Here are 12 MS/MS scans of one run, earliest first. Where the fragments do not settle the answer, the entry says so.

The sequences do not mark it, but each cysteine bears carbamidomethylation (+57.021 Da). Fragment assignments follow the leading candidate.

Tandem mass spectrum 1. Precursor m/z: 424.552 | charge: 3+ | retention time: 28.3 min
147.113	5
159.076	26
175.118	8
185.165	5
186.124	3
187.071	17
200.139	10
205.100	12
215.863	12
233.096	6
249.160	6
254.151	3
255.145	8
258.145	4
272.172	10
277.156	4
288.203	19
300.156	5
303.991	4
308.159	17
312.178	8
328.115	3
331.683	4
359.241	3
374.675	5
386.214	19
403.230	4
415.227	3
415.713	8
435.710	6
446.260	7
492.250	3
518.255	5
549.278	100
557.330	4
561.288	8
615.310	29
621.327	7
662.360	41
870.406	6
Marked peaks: y1 175.118, y2 312.178, y7 870.406, y7^2 435.710, y8^2 492.250, y3-H2O^2 205.100
Putative IDs:
1) STVISQEVDHR at M+1 [0.50]

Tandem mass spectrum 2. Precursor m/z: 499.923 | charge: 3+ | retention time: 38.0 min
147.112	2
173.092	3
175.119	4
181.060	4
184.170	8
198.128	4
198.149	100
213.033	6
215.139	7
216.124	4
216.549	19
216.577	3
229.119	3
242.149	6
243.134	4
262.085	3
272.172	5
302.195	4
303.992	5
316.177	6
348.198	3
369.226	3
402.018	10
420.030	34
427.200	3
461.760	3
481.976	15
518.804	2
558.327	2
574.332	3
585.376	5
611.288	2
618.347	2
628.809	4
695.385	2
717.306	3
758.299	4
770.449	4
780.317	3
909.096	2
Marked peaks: y1 147.112, y5 558.327, y6 695.385, y6^2 348.198, y9^2 461.760, y12^2 618.347, b2 262.085
Putative IDs:
1) NM[Oxidation]AEIGAVHISNPK at M+1 [0.65]

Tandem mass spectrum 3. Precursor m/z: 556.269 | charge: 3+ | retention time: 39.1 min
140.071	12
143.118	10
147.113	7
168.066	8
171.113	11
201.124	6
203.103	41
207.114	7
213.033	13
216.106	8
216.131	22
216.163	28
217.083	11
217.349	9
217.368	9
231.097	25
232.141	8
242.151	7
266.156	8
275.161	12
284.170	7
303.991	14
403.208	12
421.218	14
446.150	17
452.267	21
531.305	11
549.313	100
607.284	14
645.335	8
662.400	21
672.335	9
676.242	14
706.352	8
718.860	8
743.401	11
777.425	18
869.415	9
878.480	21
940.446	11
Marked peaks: y1 147.113, y2 284.170, y4 452.267, y5 549.313, y5^2 275.161, y6 662.400, y7 777.425, y8 878.480, y13^2 718.860, b2 231.097, b6 676.242, a2 203.103, internal TD 217.083, internal PPAH 403.208, internal TDND 446.150
Putative IDs:
1) TETDNDLTDLPPAHK [0.99]
Chemical formula: C70H111N19O28
Monoisotopic mass: 1665.7846 Da
Explained intensity: 55%
Protein match: Nectin 1b isoform X2 (nectin1b, A0AC58HTE5)

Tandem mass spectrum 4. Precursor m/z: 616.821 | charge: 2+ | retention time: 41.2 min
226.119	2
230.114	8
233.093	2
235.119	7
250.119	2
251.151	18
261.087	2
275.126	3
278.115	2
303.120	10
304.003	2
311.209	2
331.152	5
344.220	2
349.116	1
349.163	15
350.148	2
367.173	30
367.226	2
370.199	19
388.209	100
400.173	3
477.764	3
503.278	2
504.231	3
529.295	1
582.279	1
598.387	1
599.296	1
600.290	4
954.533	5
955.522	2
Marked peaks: y5 529.295, y9 954.533, y9^2 477.764, b2 278.115, y7-NH3^2 370.199, b2-NH3 261.087, a2 250.119
Putative IDs:
1) YNPTINPVADK at M+1 [0.25]

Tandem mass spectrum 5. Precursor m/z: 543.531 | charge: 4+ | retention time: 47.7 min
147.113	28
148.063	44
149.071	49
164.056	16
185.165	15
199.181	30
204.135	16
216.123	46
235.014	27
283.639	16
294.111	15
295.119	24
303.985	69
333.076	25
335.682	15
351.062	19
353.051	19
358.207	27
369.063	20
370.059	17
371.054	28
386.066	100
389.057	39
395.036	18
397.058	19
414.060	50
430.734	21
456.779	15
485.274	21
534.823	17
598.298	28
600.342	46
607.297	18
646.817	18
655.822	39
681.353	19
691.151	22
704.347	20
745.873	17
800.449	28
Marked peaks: y1 147.113, y3 358.207, y6 600.342, y8^2 430.734, y11^2 607.297, b6 681.353, b10^2 598.298, b11^2 655.822, b12^2 704.347, b11-H2O^2 646.817
Putative IDs:
1) HLDTTIIYHTDPYGGKPNK at M+1 [0.85]
Chemical formula: C98H148N26O30
Monoisotopic mass: 2169.0855 Da
Explained intensity: 24%
Protein match: ER membrane protein complex subunit 1 (emc1, A0A8M9PDY1)

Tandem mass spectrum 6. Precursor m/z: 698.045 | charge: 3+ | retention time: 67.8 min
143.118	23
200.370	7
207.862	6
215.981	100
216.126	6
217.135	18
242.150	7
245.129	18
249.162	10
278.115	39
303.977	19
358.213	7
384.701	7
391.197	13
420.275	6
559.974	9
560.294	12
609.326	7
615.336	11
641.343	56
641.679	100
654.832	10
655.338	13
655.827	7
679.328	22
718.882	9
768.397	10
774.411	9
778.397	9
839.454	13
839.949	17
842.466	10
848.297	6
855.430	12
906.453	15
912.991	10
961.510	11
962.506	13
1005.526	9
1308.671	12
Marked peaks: y6 768.397, y6^2 384.701, y7 855.430, y11 1308.671, y11^2 654.832, y12^2 718.882, y14^2 839.454, y15^2 912.991, y16^2 961.510, y16^3 641.343, a2 143.118, y16^3 iso1 641.679, y11^2 iso1 655.338, y14^2 iso1 839.949
Putative IDs:
1) AVPFLQKPENLSHEDLVR [0.90]
Chemical formula: C94H150N26O28
Monoisotopic mass: 2091.1113 Da
Explained intensity: 43%
Protein match: Direct IAP-binding protein with low pI (diablob, A7E270)

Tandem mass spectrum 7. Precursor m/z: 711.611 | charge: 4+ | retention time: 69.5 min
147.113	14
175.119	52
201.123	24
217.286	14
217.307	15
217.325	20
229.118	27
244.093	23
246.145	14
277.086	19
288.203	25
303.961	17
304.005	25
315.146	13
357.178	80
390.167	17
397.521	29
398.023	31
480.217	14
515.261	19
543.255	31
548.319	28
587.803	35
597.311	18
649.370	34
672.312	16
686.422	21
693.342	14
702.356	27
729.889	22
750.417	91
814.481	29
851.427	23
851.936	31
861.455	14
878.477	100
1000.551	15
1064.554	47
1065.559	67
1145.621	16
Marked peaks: y1 147.113, y12^2 729.889, y14^2 851.427, b5 548.319, y14^2 iso1 851.936
Putative IDs:
1) VPTHIVDYSENEQTDEVLREEIVK at M+1 [0.60]

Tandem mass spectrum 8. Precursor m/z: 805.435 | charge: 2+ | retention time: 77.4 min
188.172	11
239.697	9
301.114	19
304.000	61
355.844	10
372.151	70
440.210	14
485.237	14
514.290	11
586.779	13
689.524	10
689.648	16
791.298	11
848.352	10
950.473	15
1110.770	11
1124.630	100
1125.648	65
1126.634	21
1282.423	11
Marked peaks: y10^2 514.290, y11 1124.630, b3 301.114, b4 372.151, b5 485.237
Putative IDs:
1) GDQAIPGAPEVINSLK at M+1 [0.90]
Chemical formula: C70H117N19O24
Monoisotopic mass: 1607.8519 Da
Explained intensity: 43%
Protein match: Glycerol-3-phosphate phosphatase (pgp, F1QGU0)

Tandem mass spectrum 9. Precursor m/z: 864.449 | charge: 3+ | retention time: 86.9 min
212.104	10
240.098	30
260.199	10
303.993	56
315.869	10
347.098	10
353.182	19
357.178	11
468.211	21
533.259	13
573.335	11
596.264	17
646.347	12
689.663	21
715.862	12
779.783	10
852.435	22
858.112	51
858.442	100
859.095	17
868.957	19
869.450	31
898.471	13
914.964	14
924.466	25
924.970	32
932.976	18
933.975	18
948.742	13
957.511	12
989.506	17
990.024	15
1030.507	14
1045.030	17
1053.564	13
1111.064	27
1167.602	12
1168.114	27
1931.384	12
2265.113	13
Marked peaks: y4 533.259, y5 646.347, y8 1030.507, y14^2 868.957, y15^2 932.976, y16^2 989.506, y17^2 1053.564, y18^2 1111.064, y19^2 1167.602, y15-NH3^2 924.466, y17-NH3^2 1045.030, b2-NH3 240.098, b3-NH3 353.182, b4-NH3 468.211, b5-NH3 596.264, b12-NH3^2 715.862, precursor-H2O^3 858.112, precursor-NH3^3 858.442, internal QLD 357.178, y15-NH3^2 iso1 924.970, y19^2 iso1 1168.114
Putative IDs:
1) QQLDQIQSLQHQLQQQLEEQK at M+1 [0.90]
Chemical formula: C109H180N34O39
Monoisotopic mass: 2589.3147 Da
Explained intensity: 61%
Protein match: Protein bassoon isoform X1 (bsna, A0AC58GCG4)

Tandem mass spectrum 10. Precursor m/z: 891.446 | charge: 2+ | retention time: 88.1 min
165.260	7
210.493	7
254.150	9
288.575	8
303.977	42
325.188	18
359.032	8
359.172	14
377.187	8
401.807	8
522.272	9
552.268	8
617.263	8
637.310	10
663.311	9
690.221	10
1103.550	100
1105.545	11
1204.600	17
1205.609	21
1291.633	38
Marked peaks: y4 522.272, y9 1103.550, y9^2 552.268, y10 1204.600, y11 1291.633, b4 377.187, y11-H2O^2 637.310, b4-H2O 359.172, y10 iso1 1205.609
Putative IDs:
1) AAFSLSTPQQIDEAFR at M+1 [0.90]
Chemical formula: C79H121N21O26
Monoisotopic mass: 1779.8792 Da
Explained intensity: 60%
Protein match: Kynurenine/alpha-aminoadipate aminotransferase, mitochondrial isoform X1 (aadat, A0AC58G314)

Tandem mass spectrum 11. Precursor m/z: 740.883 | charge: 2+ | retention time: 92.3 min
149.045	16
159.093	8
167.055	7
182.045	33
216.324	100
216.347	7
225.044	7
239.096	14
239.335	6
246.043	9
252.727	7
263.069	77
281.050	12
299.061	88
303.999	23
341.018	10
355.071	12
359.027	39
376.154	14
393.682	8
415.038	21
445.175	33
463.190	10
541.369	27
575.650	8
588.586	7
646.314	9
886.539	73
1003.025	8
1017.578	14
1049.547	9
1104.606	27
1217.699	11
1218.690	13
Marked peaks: y5 541.369, y8 886.539, y9 1017.578, y10 1104.606, y11 1217.699, b2 263.069, b3 376.154, b4 463.190, b4-H2O 445.175
Putative IDs:
1) DM[Oxidation]ISMPTFPVVVK at M+1 [0.85]
Chemical formula: C67H110N14O19S2
Monoisotopic mass: 1478.7513 Da
Explained intensity: 37%
Protein match: Synapsin-1 (syn2b, A0A0R4IJU5)

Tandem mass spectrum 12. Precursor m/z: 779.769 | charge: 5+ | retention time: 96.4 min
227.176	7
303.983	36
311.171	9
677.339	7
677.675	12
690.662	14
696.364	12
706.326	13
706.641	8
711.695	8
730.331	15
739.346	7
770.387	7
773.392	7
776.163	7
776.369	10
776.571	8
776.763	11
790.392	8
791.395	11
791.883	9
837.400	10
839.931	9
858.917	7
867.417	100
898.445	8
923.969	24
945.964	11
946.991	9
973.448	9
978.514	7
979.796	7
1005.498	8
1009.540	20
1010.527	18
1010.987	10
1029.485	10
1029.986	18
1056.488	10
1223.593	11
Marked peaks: y13^2 790.392, y14^2 839.931, y16^2 946.991, y17^3 677.339, b6 730.331, b19^3 739.346, precursor-NH3^5 776.163, y17^3 iso1 677.675, precursor-NH3^5 iso1 776.369, precursor-NH3^5 iso2 776.571
Putative IDs:
1) DRWGNTPMDEAIHFGHHDVVTILQDYHNTYSPK at M+1 [0.60]

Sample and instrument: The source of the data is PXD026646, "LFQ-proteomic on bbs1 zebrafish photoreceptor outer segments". The sample was taken from Danio rerio. Recorded for this sample: material: photoreceptor outer segments (retina); genotype: bbs1 knockout; time: adult, 5 months; extract: sucrose gradient enriched outer segments. Proteins were cut into peptides with trypsin. Instrument: Q Exactive HF (fragmentation by HCD).